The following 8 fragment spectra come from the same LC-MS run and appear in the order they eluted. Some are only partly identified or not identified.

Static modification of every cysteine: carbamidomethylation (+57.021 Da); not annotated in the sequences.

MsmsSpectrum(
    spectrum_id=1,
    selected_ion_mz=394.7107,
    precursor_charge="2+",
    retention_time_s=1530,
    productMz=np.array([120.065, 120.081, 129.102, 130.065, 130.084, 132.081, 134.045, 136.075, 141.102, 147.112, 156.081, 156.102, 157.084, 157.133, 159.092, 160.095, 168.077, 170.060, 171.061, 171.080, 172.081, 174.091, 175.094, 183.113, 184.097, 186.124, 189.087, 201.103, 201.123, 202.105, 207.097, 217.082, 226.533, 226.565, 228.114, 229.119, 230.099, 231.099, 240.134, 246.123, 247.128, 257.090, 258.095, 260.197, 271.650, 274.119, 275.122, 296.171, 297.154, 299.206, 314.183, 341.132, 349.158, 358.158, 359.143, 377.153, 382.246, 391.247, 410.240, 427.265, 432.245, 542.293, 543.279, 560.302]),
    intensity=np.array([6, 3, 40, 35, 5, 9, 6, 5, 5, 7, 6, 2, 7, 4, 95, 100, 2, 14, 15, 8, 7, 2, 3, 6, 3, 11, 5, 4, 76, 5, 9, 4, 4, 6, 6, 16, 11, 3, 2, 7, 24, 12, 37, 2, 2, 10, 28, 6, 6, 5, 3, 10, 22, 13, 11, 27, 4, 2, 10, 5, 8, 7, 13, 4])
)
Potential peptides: unidentified
Measured neutral mass: 787.407 Da

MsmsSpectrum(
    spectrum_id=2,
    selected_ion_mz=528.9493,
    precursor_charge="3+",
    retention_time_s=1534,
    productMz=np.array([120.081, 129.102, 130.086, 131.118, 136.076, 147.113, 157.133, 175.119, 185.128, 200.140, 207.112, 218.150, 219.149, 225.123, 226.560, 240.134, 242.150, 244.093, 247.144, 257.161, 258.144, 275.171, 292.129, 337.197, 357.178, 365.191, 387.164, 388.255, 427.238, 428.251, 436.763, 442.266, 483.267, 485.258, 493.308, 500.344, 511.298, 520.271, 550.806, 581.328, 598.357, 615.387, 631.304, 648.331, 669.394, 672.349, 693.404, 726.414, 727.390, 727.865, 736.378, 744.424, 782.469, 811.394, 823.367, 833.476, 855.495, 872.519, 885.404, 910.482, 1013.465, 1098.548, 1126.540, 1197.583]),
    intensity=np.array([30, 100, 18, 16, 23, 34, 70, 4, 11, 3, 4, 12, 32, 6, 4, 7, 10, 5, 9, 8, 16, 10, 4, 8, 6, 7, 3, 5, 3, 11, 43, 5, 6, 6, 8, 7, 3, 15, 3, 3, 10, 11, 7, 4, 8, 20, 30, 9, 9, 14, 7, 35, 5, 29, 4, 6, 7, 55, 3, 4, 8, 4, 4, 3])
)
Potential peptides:
1. LQNEIERNEQIAK (confidence 0.99)
Chemical formula: C66H113N21O24; Theoretical neutral mass: 1583.8267 Da; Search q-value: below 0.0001; Protein: Rad50/SbcC-type AAA domain-containing protein (Ferpe_1043, H9UCA7); Measured neutral mass: 1583.826 Da
Fragment matches: y1-H2O at 129.102; y1-NH3 at 130.086; y1 at 147.113; y2-H2O at 200.140; y2 at 218.150; b2-NH3 at 225.123; b2 at 242.150; y4-NH3 at 442.266; y8-H2O(2+) at 485.258; y9(2+) at 550.806; y11(2+) at 672.349; y12-NH3(2+) at 727.865; y12(2+) at 736.378; a9 at 1098.548; b9 at 1126.540

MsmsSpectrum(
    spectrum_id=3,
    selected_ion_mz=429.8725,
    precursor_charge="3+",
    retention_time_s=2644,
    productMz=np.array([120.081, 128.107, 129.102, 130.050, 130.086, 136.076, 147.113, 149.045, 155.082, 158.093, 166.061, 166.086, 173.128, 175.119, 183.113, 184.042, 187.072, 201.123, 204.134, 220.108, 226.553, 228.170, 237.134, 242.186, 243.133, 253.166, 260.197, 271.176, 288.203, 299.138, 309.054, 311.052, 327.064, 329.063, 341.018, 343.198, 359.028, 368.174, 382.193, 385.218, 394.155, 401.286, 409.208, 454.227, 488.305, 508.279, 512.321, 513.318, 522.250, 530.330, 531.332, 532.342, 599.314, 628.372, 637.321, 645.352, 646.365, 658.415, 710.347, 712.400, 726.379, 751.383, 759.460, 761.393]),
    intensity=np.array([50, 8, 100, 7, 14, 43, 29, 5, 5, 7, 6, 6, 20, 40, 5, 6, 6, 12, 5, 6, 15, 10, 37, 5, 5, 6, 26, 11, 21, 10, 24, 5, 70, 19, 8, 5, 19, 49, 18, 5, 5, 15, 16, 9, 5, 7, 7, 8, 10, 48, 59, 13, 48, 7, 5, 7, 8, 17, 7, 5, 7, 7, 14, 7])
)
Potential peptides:
1. VHMPGEEVKDF (confidence 0.95)
Chemical formula: C57H86N14O18S; Theoretical neutral mass: 1286.5965 Da; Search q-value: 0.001; Protein: Monosaccharide ABC transporter ATP-binding protein, CUT2 family (Ferpe_1691, H9UE06); Measured neutral mass: 1286.596 Da
Fragment matches: imm F at 120.081; y1 at 166.086; b2 at 237.134; b3 at 368.174; y3 at 409.208; y4 at 508.279; b5 at 522.250; y5 at 637.321

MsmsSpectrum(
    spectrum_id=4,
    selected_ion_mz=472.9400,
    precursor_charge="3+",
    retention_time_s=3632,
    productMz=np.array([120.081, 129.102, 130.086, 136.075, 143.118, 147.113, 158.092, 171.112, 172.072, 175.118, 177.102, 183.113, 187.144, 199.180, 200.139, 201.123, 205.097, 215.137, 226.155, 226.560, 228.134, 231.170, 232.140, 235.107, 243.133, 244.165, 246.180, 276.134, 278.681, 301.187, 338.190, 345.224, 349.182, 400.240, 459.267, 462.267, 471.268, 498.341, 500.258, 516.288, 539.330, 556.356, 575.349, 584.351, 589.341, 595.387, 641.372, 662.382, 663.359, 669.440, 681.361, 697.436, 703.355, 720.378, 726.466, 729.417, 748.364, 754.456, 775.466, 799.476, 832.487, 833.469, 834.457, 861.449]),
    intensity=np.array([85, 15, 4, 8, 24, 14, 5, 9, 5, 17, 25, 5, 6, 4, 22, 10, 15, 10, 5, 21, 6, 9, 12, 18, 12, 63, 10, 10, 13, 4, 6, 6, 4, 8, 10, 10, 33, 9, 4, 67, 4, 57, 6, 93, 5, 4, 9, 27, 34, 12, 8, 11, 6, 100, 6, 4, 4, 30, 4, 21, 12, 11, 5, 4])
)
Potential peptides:
1. GRTVGIIGFGNIGR (confidence 0.99)
Chemical formula: C62H105N21O17; Theoretical neutral mass: 1415.7997 Da; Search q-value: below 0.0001; Protein: Phosphoglycerate dehydrogenase-like oxidoreductase (Ferpe_0341, H9UAD9); Measured neutral mass: 1415.798 Da
Fragment matches: imm F at 120.081; int GI-CO at 143.118; b3(2+) at 158.092; int GI at 171.112; int GN at 172.072; y1 at 175.118; int GF-CO at 177.102; int TV-H2O at 183.113; int NI-CO at 200.139; int TV at 201.123; int GF at 205.097; int NI at 228.134; y2 at 232.140; y3 at 345.224; y4 at 459.267; b5 at 471.268; y5 at 516.288; a6 at 556.356; b6 at 584.351; y6 at 663.359; a7 at 669.440; b7 at 697.436; y7-NH3 at 703.355; y7 at 720.378; a8 at 726.466; b8 at 754.456; y8 at 833.469

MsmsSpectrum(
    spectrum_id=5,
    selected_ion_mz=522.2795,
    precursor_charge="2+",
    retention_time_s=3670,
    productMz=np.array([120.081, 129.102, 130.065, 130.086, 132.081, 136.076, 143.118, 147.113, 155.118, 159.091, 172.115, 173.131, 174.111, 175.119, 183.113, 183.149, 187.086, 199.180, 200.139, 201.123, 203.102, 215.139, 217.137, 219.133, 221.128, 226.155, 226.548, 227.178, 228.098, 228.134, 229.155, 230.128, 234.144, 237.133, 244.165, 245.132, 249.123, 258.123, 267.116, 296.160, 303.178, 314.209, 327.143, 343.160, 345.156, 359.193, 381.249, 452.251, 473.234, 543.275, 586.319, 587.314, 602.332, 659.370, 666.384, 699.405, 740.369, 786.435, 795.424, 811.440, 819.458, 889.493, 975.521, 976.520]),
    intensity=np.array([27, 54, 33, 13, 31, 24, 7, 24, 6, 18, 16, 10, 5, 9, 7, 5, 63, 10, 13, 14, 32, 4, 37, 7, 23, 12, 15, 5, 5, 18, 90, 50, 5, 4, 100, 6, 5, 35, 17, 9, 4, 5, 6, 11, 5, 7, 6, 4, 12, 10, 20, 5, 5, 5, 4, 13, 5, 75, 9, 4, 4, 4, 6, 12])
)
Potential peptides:
1. AWSLLNDPK (confidence 0.99)
Chemical formula: C48H74N12O14; Theoretical neutral mass: 1042.5447 Da; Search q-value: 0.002; Protein: Carbohydrate ABC transporter substrate-binding protein, CUT1 family (Ferpe_0504, H9UAU9); Measured neutral mass: 1042.544 Da
Fragment matches: y1-H2O at 129.102; y1-NH3 at 130.086; y1 at 147.113; imm W at 159.091; y2-H2O at 226.155; a2 at 230.128; y2 at 244.165; b2 at 258.123; int SLL at 314.209; b3-H2O at 327.143; int LND at 343.160; b3 at 345.156; y3 at 359.193; y4 at 473.234; y5 at 586.319; y6 at 699.405; y7 at 786.435

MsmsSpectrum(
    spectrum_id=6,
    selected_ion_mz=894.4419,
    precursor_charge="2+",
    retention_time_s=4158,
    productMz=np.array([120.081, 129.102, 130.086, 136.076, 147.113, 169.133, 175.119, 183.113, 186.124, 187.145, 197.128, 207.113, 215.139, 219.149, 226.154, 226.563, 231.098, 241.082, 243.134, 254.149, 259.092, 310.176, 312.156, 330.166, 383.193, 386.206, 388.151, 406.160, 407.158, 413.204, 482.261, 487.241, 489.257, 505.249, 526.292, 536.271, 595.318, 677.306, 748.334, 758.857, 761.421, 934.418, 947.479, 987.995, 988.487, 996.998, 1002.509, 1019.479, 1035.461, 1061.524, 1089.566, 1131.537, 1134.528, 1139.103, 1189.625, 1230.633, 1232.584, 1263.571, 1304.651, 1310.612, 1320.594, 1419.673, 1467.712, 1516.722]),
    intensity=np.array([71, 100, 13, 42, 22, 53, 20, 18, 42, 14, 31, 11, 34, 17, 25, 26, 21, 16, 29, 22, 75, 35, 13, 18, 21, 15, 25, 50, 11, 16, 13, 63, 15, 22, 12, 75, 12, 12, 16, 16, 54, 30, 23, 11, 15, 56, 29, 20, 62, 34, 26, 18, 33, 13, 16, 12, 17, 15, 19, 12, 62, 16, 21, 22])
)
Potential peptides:
1. LSAPVGEVTWAGDW(ox)QR (confidence 0.70)
2. none of these (confidence 0.30)
Measured neutral mass: 1786.869 Da
Fragment matches: y1 at 175.119; b2-H2O at 183.113; b3-H2O at 254.149; int EVT-H2O at 312.156; int EVT at 330.166; int PVGE at 383.193; int PVGEV at 482.261; y3-H2O at 487.241; y3 at 505.249; y5 at 677.306; y6 at 748.334; y13(2+) at 758.857; y7 at 934.418; y8 at 1035.461; y9 at 1134.528; y10 at 1263.571; y11 at 1320.594; y12 at 1419.673; b14-H2O at 1467.712; y13 at 1516.722

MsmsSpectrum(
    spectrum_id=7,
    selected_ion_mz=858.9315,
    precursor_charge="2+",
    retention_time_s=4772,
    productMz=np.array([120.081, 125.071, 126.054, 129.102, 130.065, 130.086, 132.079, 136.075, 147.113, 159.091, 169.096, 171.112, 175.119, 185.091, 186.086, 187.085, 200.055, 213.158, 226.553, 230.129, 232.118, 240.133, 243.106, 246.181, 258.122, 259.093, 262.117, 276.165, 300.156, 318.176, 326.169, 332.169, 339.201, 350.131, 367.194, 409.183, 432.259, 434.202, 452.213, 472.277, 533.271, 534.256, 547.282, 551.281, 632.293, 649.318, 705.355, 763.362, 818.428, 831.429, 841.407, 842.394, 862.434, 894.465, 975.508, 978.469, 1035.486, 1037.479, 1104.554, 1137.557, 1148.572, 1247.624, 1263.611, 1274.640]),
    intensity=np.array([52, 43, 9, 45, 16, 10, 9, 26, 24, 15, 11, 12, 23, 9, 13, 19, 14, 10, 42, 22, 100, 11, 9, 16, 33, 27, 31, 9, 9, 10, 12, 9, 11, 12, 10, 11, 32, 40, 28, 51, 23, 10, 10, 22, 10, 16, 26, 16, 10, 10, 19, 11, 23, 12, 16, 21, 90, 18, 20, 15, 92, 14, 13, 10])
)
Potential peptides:
1. N(-nh3)GITTVIGCLGTDGVTR (confidence 0.70)
2. none of these (confidence 0.30)
Measured neutral mass: 1715.848 Da
Fragment matches: y1 at 175.119; a3 at 240.133; y2 at 276.165; y4 at 432.259; b5-H2O at 452.213; y5 at 547.282; b6-H2O at 551.281; y7 at 705.355; y8 at 818.428; y9 at 978.469; y10 at 1035.486; y11 at 1148.572; y12 at 1247.624

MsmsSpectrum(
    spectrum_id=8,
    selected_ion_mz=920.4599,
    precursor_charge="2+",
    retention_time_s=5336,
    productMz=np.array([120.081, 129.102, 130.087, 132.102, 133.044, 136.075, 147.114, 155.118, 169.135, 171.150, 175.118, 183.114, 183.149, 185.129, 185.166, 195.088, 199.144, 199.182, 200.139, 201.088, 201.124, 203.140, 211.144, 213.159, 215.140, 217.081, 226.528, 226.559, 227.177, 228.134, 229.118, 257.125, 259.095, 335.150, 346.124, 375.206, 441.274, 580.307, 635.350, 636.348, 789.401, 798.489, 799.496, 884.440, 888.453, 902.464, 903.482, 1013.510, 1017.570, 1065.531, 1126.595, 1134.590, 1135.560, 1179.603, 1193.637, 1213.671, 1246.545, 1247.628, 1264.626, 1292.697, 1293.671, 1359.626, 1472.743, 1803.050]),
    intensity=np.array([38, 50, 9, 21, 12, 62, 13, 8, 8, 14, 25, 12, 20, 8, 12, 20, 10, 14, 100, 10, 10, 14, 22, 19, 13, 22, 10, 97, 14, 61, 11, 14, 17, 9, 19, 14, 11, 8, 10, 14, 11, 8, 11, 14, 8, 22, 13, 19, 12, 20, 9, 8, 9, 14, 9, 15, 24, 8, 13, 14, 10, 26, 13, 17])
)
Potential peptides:
1. NIFNGDKLYNLSEEAL (confidence 0.99)
Chemical formula: C82H126N20O28; Theoretical neutral mass: 1838.9050 Da; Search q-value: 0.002; Protein: Glutamine synthetase, type I (Ferpe_1870, H9UEH6); Measured neutral mass: 1838.905 Da
Fragment matches: imm F at 120.081; y1 at 132.102; imm Y at 136.075; y2-H2O at 185.129; a2 at 200.139; y2 at 203.140; b2 at 228.134; int SEE at 346.124; b3 at 375.206; b7 at 789.401; b8 at 902.464; b9 at 1065.531; b10 at 1179.603

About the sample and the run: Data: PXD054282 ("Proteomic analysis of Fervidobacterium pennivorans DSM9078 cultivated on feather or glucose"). Organism(s): Fervidobacterium pennivorans DSM 9078. Sample details: strain: DSM 9078; genome: CP003260. Enzyme: trypsin. Acquired on Orbitrap Exploris 480.